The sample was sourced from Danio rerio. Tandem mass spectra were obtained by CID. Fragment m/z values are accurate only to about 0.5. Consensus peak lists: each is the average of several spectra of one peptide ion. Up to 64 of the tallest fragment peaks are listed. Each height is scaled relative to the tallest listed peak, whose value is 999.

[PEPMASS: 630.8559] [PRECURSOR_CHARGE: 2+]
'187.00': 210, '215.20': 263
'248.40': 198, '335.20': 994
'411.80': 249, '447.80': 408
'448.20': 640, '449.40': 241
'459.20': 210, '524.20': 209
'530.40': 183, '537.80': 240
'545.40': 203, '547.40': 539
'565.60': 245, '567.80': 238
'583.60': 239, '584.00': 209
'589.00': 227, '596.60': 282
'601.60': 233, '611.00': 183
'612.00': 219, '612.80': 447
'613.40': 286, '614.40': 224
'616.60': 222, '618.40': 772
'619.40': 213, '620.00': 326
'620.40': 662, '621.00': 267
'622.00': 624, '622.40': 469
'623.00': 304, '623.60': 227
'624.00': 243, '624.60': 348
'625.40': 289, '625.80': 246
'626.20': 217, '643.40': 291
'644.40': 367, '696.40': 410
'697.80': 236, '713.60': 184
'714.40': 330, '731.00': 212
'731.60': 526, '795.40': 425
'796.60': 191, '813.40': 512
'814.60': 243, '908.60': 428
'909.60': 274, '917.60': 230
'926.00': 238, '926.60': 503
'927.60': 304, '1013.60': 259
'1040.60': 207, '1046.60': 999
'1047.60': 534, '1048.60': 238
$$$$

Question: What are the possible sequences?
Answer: TIEDAIAVLSTK
Conf.: 0.99
Other candidates: -

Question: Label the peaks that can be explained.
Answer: 335.20: y3, 448.20: y4, 547.40: y5, 618.40: y6, 731.60: y7, 917.60: y9, 1046.60: y10, 215.20: b2, 459.20: b4, 643.40: b6, 714.40: b7, 813.40: b8, 926.60: b9, 1013.60: b10, 696.40: b7-H2O, 795.40: b8-H2O, 530.40: b5 or y5-NH3, 622.00: parent-H2O²⁺, 449.40: y4 M+1, 619.40: y6 M+1, 796.60: b8-H2O M+1, 814.60: b8 M+1, 927.60: b9 M+1, 1047.60: y10 M+1

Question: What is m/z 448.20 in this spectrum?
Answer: That's y4 at m/z 448.20, in other words the last 4 residues (LSTK), charge 1+.

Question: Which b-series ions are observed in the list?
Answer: b2, b4, b6, b7, b8, b9 and b10.

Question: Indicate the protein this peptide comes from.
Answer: Coiled-coil domain-containing protein 124 (ccdc124, Q6PHE8), residues 141 to 152.

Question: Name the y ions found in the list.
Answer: y3, y4, y5, y6, y7, y9 and y10.